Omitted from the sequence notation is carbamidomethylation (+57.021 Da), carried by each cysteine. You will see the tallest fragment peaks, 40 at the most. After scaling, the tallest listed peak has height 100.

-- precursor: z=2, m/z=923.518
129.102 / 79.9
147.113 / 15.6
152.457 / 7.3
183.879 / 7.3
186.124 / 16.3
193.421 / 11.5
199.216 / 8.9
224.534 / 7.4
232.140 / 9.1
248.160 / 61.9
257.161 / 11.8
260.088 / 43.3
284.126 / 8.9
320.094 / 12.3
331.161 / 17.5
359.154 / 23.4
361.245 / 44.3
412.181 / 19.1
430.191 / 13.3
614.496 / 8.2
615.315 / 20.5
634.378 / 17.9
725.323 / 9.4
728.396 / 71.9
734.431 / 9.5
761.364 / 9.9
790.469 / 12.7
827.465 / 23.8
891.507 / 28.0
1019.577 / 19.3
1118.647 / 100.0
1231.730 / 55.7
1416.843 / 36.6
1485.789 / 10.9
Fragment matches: 147.113 = y1 +K; 248.160 = y2 +T; 361.245 = y3 +L; 634.378 = y6 +SSV; 790.469 = y8 +GV; 891.507 = y9 +T; 1019.577 = y10 +Q; 1118.647 = y11 +V; 1231.730 = y12 +I; 1416.843 = y14 +GK; 260.088 = b3 +SGD; 359.154 = b4 +V; 430.191 = b5 +A; 615.315 = b7 +GK; 728.396 = b8 +I; 827.465 = b9 +V; 1485.789 = b16; 129.102 = y1-H2O; 412.181 = b5-H2O; 331.161 = a4; 186.124 = internal-GK; 257.161 = internal-AGK
Top hit: SGDVAGKIVQTGVSSVLTK 99%
Molecular formula: C79H140N22O28
Theoretical neutral mass: 1845.0207 Da
Intensity explained: 87%
Bonds covered: 12 of 18
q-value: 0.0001
Source protein: Small ribosomal subunit protein uS3 (rps3p, A0A060HGH8)
Species: Nitrososphaera viennensis

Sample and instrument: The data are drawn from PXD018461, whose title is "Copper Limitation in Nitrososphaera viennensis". Species of origin: Nitrososphaera viennensis EN76. The sample: strain: EN76; material: cells; treatment: copper limitation (TETA chelator); time: 13 days; extract: TRIzol protein extract. The digesting enzyme was trypsin. The mass spectrometer used for acquisition was Q Exactive Plus. The software merged each recognised isotope cluster into one peak at charge 1.